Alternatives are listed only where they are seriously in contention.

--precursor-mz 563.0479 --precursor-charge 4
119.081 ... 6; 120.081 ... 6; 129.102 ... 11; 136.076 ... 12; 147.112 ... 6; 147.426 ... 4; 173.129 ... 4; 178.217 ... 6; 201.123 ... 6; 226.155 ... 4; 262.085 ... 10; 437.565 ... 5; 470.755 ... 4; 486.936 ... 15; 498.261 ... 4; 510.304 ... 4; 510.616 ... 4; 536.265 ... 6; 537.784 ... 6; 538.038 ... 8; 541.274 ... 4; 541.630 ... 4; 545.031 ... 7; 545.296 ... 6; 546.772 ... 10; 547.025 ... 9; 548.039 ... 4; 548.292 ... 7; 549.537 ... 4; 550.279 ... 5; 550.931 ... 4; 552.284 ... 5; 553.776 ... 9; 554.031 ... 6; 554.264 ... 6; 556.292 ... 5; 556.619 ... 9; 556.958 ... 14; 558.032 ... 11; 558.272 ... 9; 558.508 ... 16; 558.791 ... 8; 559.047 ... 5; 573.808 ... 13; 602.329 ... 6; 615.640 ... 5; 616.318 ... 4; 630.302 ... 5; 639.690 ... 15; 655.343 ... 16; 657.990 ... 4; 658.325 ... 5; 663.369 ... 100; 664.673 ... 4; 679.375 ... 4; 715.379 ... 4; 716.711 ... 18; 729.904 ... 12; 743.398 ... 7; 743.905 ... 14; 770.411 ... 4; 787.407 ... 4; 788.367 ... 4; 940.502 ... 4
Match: TC(+57.02)ALRPAGIYGPGEQRHLPR
P(correct): 90%
PTMs: carbamidomethylation on C2 | Monoisotopic mass: 2248.1647 Da | Precursor error: -1.0 ppm | Explained intensity: 42% | Precursor neutral mass: 2248.162 Da | Residues the ladder does not order: L4-I9, P12-R20
Annotation:
119.081 ... 6 none; 120.081 ... 6 none; 129.102 ... 11 none; 136.076 ... 12 imm(Y); 147.112 ... 6 none; 147.426 ... 4 none; 173.129 ... 4 none; 178.217 ... 6 none; 201.123 ... 6 none; 226.155 ... 4 none; 262.085 ... 10 b2+; 437.565 ... 5 none; 470.755 ... 4 b9++; 486.936 ... 15 none; 498.261 ... 4 none; 510.304 ... 4 none; 510.616 ... 4 none; 536.265 ... 6 none; 537.784 ... 6 y19++++; 538.038 ... 8 y19++++ 13C; 541.274 ... 4 none; 541.630 ... 4 none; 545.031 ... 7 none; 545.296 ... 6 y9++; 546.772 ... 10 none; 547.025 ... 9 none; 548.039 ... 4 none; 548.292 ... 7 none; 549.537 ... 4 none; 550.279 ... 5 none; 550.931 ... 4 none; 552.284 ... 5 b10++; 553.776 ... 9 none; 554.031 ... 6 none; 554.264 ... 6 none; 556.292 ... 5 none; 556.619 ... 9 none; 556.958 ... 14 none; 558.032 ... 11 none; 558.272 ... 9 none; 558.508 ... 16 none; 558.791 ... 8 p-NH3++++; 559.047 ... 5 p-NH3++++ 13C; 573.808 ... 13 y10++; 602.329 ... 6 none; 615.640 ... 5 none; 616.318 ... 4 none; 630.302 ... 5 none; 639.690 ... 15 y17+++; 655.343 ... 16 y11++; 657.990 ... 4 none; 658.325 ... 5 none; 663.369 ... 100 y18+++; 664.673 ... 4 none; 679.375 ... 4 none; 715.379 ... 4 none; 716.711 ... 18 y19+++; 729.904 ... 12 none; 743.398 ... 7 none; 743.905 ... 14 none; 770.411 ... 4 none; 787.407 ... 4 none; 788.367 ... 4 none; 940.502 ... 4 b9+

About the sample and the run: Experimental condition: run type: standard. Acquired with HCD fragmentation. The sample consists of synthetic peptides.